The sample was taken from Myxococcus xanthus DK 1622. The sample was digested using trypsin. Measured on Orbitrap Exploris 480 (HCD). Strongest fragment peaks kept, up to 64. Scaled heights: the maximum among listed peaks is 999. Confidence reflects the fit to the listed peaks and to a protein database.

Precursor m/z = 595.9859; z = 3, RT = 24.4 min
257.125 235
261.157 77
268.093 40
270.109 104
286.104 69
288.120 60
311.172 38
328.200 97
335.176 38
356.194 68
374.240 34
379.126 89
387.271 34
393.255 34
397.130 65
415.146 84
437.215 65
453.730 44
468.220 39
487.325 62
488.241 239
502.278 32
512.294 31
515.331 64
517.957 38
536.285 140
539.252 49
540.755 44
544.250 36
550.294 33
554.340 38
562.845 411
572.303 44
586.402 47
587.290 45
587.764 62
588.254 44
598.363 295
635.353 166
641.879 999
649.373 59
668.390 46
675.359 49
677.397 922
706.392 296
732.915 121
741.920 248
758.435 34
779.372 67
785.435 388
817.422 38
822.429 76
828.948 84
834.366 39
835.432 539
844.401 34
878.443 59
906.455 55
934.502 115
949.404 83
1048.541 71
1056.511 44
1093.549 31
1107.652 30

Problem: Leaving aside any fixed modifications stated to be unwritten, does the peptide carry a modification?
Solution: Nope.

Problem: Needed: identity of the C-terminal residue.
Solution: Arginine (R)

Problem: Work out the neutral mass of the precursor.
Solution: A neutral mass of 1784.936 Da follows from (m/z − 1.00728) × 3.

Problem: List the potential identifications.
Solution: ESSEASAPLERELLVR (0.90)

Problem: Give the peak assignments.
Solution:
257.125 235 n/a
261.157 77 n/a
268.093 40 n/a
270.109 104 internal-SEA-H2O
286.104 69 b3-H2O
288.120 60 internal-SEA
311.172 38 n/a
328.200 97 n/a
335.176 38 n/a
356.194 68 n/a
374.240 34 n/a
379.126 89 n/a
387.271 34 y3
393.255 34 y6++
397.130 65 n/a
415.146 84 b4-H2O
437.215 65 n/a
453.730 44 n/a
468.220 39 n/a
487.325 62 n/a
488.241 239 n/a
502.278 32 n/a
512.294 31 n/a
515.331 64 n/a
517.957 38 n/a
536.285 140 n/a
539.252 49 n/a
540.755 44 n/a
544.250 36 n/a
550.294 33 n/a
554.340 38 n/a
562.845 411 y9++
572.303 44 n/a
586.402 47 n/a
587.290 45 n/a
587.764 62 n/a
588.254 44 n/a
598.363 295 y10++
635.353 166 n/a
641.879 999 y11++
649.373 59 n/a
668.390 46 y12-H2O++
675.359 49 n/a
677.397 922 y12++
706.392 296 n/a
732.915 121 y13-H2O++
741.920 248 y13++
758.435 34 n/a
779.372 67 n/a
785.435 388 y14++
817.422 38 n/a
822.429 76 n/a
828.948 84 y15++
834.366 39 n/a
835.432 539 n/a
844.401 34 n/a
878.443 59 n/a
906.455 55 n/a
934.502 115 n/a
949.404 83 n/a
1048.541 71 n/a
1056.511 44 n/a
1093.549 31 n/a
1107.652 30 y9-NH3

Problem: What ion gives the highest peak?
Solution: The identity of the m/z 641.879 peak is y11++: the last 11 residues (SAPLERELLVR), charge 2+.

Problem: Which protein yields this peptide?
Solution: 2-oxoisovalerate dehydrogenase subunit alpha (MXAN_4564, Q1D3P1), residues 9 to 24.

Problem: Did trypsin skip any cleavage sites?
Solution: Total missed: 1 (after R11).

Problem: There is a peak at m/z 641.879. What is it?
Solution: The peak at m/z 641.879 is the ion y11++, which here means the last 11 residues (SAPLERELLVR), charge 2+.